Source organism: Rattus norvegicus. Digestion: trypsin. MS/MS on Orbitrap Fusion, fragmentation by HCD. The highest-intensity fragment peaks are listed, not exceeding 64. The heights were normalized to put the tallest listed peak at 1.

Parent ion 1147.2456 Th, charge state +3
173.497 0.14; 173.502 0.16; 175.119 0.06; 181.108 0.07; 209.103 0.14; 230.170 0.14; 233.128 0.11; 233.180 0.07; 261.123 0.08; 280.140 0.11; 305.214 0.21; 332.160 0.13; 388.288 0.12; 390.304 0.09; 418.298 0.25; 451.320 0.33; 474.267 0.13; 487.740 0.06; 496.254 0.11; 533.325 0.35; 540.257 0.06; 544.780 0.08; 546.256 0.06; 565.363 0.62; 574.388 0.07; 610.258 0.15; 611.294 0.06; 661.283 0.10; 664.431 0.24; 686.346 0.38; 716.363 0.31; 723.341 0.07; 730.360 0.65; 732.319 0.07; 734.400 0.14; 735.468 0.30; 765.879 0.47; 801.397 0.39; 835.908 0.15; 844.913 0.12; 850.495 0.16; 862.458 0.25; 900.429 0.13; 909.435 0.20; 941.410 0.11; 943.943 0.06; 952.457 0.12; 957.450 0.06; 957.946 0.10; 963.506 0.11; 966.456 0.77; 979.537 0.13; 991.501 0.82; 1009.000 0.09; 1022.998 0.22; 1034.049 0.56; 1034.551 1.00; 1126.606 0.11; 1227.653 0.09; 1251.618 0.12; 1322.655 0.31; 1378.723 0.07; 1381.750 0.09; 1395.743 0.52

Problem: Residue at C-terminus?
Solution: K = lysine.

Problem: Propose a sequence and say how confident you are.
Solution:
- [TMTpro]-IDSNQEPYAHAASENIPATFEDAVNK[TMTpro] (prob. 0.99)

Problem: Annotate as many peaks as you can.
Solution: b6+ at 991.50, b15++ at 966.46, b10++ at 730.36, y2+ at 565.36, y10+ at 1395.74, b11++ at 765.88, b12++ at 801.40, b2+ at 533.33, y1+ at 451.32, b9+ at 1322.66, y4+ at 735.47, b5+ at 862.46, b1+ at 418.30, y3+ at 664.43, b16++ at 1023.00, cleaved tag at 305.21, b14++ at 909.44, y5+ at 850.50, b13-H2O++ at 835.91, internal AH at 209.10, b4+ at 734.40, y6+ at 979.54, b14-H2O++ at 900.43, internal PYA at 332.16, b8+ at 1251.62, b13++ at 844.91, internal AHA at 280.14, a6+ at 963.51, internal PY-CO at 233.13, y7+ at 1126.61, internal PATFED at 661.28, b15-NH3++ at 957.95, y8+ at 1227.65, a1+ at 390.30, internal PY at 261.12, internal AH-CO at 181.11, y10-NH3+ at 1378.72, internal PYAHAA at 611.29, b15-H2O++ at 957.45, internal PATFE at 546.26, internal PYAHA at 540.26

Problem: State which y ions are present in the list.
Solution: y1, y2, y3, y4, y5, y6, y7, y8 and y10.

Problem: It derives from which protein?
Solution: Malic enzyme (Me2, A0A0G2K502), residues 372 to 397.

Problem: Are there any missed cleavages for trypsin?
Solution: None.